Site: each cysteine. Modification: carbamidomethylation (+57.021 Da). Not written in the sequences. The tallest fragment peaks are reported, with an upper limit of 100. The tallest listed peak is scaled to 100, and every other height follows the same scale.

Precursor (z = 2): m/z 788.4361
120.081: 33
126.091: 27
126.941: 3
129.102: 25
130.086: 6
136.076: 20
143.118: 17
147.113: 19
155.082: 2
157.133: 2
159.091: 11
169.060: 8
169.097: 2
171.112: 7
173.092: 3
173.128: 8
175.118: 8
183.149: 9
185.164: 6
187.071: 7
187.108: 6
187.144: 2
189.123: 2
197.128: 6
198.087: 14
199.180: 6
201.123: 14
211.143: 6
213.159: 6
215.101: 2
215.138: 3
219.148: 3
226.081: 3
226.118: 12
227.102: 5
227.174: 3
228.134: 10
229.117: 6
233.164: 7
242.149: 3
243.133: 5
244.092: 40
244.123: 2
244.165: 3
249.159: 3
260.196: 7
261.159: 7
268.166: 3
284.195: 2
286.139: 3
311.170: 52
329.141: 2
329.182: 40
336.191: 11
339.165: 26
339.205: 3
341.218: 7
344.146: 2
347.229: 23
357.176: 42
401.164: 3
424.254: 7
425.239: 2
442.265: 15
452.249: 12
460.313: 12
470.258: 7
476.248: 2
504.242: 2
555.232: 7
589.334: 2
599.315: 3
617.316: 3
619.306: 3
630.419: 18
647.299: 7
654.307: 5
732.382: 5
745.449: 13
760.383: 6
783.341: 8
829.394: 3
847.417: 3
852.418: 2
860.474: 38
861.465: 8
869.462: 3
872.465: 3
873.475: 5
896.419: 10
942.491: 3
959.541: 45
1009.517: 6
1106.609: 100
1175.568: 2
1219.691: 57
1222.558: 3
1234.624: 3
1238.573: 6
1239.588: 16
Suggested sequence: EGGIIFVDDGLISLK
Match probability: 0.99
Theoretical neutral mass: 1574.8556 Da; Precursor error: +1.3 ppm; Bonds covered: 12 of 14; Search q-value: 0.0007
Peaks accounted for: 1106.609: y10 | 1219.691: y11 | 959.541: y9 | 357.176: b4 | 244.092: b3 | 329.182: a4 | 860.474: y8 | 120.081: immonium F | 339.165: b4-H2O | 129.102: y1-H2O | 347.229: y3 | 147.113: y1 | 630.419: y6 | 143.118: int GI-CO | 442.265: a5 | 201.123: int IS | 745.449: y7 | 460.313: y4 | 452.249: b5-H2O | 228.134: int GGI | 173.128: int IS-CO | 169.060: b2-H2O | 233.164: int IF-CO | 470.258: b5 | 187.071: b2 | 171.112: int GI | 260.196: y2 | 341.218: int GGII | 261.159: int IF | 130.086: y1-NH3 | 199.180: int II-CO | 187.108: int VD-CO | 226.081: b3-H2O | 227.174: int II | 286.139: int DGL | 401.164: int DDGL | 599.315: b6-H2O | 215.101: int VD | 284.195: int GII

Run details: The proteins were cleaved with trypsin. Fragmentation mode: HCD.